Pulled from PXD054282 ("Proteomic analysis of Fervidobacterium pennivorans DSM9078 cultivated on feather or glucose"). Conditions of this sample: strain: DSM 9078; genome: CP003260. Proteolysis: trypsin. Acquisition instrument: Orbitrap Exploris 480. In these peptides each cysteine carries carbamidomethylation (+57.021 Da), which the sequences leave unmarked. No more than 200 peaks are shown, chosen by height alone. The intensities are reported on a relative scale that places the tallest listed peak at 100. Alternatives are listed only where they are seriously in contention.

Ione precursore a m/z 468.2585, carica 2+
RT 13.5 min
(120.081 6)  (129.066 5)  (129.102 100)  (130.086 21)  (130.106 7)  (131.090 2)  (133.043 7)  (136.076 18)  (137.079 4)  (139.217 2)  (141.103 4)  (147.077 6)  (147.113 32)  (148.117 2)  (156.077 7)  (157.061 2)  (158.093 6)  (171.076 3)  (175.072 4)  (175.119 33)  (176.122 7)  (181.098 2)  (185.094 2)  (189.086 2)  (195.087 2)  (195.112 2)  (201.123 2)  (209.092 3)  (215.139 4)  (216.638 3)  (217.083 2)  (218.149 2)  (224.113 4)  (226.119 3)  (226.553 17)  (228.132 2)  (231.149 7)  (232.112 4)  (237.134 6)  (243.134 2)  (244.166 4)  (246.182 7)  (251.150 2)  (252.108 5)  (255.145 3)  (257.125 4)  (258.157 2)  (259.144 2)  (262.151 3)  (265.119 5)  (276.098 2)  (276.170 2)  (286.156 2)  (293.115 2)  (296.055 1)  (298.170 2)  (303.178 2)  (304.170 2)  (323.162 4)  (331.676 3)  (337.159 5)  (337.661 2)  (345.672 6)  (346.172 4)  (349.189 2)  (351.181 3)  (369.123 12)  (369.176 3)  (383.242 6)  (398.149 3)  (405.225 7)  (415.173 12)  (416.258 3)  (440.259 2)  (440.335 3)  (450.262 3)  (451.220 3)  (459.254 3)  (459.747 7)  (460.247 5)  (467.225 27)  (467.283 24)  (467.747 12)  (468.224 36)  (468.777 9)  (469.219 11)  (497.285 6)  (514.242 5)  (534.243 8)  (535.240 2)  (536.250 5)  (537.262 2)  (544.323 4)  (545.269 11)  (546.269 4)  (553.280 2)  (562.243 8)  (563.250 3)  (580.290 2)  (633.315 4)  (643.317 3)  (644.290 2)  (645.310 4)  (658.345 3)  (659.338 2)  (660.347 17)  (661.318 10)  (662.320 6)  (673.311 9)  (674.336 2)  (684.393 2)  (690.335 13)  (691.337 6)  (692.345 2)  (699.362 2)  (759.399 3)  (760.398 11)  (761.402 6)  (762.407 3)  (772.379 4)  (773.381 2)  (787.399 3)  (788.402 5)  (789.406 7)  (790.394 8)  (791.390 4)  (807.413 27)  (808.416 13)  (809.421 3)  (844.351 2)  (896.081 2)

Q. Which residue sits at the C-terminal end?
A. Residue: lysine (K).

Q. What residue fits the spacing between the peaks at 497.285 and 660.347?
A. The distance between the peaks is 163.062, which fits the residue mass of tyrosine (Y), 163.063.

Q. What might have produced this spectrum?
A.
  KFYNHVK 99%

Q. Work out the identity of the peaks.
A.
y1 +K 147.113
y2 +V 246.182
y3 +H 383.242
y4 +N 497.285
y5 +Y 660.347
y6 +F 807.413
b2 +KF 276.170
b4 +YN 553.280
b5 +H 690.335
b5^2 345.672
b6 +V 789.406
y1-H2O 129.102
y1-NH3 130.086
y5-NH3 643.317
y6-NH3 790.394
b2-H2O 258.157
b2-NH3 259.144
b4-NH3 536.250
b5-NH3 673.311
b5-NH3^2 337.159
b6-NH3 772.379
precursor-H2O^2 459.254
precursor-NH3^2 459.747
internal NHV 351.181
internal YNH 415.173
internal YNHV 514.242
internal FYNH 562.243
immonium F 120.081
immonium Y 136.076
y1-H2O 13C 130.106
y1-NH3 13C 131.090
immonium Y 13C 137.079
y1 13C 148.117
b5-NH3^2 13C 337.661
b5^2 13C 346.172
precursor-NH3^2 13C 460.247
internal FYNH 13C 563.250
b5 13C 691.337
b5 13C2 692.345
b6-NH3 13C 773.381
y6-NH3 13C 791.390
y6 13C 808.416
y6 13C2 809.421

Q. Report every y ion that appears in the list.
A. y1, y2, y3, y4, y5 and y6.

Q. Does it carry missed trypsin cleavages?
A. Cleavage was missed after K1, for a total of 1.

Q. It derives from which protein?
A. CRISPR system Cms protein Csm2 (Ferpe_1553, H9UDM7), residues 57 to 63.